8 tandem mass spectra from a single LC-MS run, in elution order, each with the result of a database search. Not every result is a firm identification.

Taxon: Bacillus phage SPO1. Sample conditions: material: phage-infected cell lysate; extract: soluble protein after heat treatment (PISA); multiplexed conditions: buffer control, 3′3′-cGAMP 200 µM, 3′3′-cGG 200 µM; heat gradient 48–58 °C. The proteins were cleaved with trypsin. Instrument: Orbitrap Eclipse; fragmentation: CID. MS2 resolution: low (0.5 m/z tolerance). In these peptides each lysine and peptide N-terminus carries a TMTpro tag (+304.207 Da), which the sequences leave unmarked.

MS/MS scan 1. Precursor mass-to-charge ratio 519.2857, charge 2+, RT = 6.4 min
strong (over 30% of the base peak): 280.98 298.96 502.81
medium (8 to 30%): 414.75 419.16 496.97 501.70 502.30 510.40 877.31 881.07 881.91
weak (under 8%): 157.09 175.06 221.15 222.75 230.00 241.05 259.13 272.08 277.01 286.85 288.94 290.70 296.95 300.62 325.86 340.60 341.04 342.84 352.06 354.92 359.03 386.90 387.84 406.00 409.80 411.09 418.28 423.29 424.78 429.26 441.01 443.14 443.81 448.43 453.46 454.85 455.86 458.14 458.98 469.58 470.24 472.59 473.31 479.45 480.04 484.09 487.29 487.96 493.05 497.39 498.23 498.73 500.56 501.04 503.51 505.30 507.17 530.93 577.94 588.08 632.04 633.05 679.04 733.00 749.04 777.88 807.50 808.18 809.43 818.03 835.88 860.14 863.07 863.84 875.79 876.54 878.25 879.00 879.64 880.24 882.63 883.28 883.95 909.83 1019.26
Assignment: not identified
Precursor neutral mass: 1036.557 Da

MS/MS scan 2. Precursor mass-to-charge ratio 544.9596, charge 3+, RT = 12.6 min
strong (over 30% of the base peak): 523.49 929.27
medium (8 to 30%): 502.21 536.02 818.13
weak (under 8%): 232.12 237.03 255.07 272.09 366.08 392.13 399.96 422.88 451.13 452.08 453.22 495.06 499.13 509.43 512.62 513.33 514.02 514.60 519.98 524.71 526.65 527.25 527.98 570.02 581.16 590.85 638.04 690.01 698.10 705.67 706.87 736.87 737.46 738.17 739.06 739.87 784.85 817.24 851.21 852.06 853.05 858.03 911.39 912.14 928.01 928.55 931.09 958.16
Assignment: none found
Precursor neutral mass: 1631.857 Da

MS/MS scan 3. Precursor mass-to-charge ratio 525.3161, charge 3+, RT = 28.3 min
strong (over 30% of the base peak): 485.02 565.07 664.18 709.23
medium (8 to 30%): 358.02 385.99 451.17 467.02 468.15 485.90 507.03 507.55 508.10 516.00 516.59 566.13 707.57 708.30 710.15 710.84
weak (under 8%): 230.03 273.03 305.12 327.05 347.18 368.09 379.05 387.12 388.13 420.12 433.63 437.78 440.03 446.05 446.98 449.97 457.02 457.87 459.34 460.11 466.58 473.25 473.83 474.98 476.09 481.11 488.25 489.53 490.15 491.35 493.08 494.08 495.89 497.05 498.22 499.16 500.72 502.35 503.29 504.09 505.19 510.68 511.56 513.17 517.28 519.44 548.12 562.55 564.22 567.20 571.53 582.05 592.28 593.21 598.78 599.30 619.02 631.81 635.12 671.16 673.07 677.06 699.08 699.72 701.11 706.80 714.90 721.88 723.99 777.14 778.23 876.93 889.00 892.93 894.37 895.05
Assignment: not identified
Precursor neutral mass: 1572.926 Da

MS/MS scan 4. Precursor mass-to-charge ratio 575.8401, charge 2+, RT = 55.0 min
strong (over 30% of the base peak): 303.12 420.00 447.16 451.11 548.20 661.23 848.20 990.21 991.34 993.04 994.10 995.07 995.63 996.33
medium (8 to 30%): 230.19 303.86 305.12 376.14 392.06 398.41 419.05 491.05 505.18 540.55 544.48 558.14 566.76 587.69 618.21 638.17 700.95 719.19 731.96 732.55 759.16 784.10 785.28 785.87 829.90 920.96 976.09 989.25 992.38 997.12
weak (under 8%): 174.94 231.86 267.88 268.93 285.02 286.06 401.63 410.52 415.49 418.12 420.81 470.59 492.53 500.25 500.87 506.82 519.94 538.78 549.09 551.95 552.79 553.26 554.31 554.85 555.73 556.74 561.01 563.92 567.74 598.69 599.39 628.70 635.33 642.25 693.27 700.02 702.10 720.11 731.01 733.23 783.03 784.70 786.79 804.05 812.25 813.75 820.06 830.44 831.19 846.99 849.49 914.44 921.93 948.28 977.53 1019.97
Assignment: SLLTEQR
How sure: low
Precursor neutral mass: 1149.666 Da
Peak identities: 848.20 b_5+, 303.12 y_2+, 566.76 precursor-H2O++, 618.21 b_3+, 719.19 b_4+, 505.18 b_2+, 759.16 y_6+, 392.06 b_1+, 830.44 b_5-H2O+, 285.02 y_2-H2O+, 174.94 y_1+, 720.11 b_4+ isotope

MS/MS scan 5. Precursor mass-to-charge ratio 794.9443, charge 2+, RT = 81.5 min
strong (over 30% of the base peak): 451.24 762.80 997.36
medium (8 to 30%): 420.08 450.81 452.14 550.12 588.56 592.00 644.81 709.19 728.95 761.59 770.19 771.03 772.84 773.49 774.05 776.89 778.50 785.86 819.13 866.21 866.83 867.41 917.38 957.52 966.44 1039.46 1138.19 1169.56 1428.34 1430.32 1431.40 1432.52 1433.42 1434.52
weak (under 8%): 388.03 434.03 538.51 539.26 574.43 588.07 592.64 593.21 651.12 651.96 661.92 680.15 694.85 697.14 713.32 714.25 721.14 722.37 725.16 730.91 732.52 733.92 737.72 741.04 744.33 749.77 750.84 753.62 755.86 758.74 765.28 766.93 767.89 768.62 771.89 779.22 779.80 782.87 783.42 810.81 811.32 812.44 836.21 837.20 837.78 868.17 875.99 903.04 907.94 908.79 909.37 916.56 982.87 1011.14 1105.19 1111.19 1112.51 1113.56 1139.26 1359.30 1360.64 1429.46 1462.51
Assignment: DGDGGIGYVK
How sure: medium
Precursor neutral mass: 1587.874 Da
Peak identities: 451.24 y_1+, 997.36 y_7+, 592.00 b_3+, 550.12 y_2+, 1169.56 y_9+, 785.86 precursor-H2O++, 1138.19 b_9+, 420.08 b_1+, 770.19 y_4+, 1039.46 b_8+, 452.14 y_1+ isotope, 819.13 b_6+, 1139.26 b_9+ isotope, 1112.51 y_8+, 713.32 y_3+, 714.25 y_3+ isotope

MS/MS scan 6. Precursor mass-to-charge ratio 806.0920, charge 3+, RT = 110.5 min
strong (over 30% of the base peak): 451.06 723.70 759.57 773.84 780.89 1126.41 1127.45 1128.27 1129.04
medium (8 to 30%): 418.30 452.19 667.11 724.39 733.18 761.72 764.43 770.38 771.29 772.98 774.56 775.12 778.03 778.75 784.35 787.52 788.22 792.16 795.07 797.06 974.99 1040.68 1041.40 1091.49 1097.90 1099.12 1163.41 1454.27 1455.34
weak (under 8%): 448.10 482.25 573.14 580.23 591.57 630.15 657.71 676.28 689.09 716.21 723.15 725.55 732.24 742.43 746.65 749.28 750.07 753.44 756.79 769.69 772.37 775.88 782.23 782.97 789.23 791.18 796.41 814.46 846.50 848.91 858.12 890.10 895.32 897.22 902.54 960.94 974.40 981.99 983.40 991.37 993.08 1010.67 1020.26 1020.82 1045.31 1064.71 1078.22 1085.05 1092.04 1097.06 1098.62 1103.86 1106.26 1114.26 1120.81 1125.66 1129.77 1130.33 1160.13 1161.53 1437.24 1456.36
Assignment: unidentified
Precursor neutral mass: 2415.254 Da

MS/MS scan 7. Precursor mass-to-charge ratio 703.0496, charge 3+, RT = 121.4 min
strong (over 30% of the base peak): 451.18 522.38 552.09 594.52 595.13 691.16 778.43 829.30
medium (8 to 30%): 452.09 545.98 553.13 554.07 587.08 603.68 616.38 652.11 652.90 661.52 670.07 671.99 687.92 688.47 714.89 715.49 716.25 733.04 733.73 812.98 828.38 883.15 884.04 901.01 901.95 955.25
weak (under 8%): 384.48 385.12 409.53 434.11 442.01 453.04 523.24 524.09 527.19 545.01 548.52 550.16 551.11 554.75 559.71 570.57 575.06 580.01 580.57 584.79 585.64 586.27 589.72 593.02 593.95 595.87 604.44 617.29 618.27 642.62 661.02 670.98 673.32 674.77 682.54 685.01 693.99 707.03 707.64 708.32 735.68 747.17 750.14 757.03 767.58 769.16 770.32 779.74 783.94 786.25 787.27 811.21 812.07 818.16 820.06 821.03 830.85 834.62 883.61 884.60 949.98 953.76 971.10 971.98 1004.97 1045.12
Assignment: EIDSSIGTVDAYTK
How sure: medium
Precursor neutral mass: 2106.127 Da
Peak identities: 778.43 b_12++, 829.30 b_13++, 451.18 y_1+, 552.09 y_2+, 595.13 b_9-H2O++, 603.68 b_9++, 687.92 b_11-H2O++, 715.49 y_3+, 553.13 y_2+ isotope, 661.52 b_10++

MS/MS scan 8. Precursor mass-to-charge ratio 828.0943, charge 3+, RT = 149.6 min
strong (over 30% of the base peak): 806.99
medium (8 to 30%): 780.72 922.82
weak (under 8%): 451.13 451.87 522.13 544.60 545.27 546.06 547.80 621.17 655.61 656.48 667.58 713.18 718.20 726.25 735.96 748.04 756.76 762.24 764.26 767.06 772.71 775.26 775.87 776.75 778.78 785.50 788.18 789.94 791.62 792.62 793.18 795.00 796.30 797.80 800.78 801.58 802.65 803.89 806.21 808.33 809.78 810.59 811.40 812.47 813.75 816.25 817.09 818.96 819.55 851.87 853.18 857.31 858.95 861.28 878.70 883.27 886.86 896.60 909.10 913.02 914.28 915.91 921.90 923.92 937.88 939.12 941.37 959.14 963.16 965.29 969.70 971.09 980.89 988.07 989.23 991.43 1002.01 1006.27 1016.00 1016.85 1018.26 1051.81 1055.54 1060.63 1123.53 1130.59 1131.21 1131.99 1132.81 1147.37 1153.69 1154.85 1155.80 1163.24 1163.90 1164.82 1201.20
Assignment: no reliable match
Precursor neutral mass: 2481.261 Da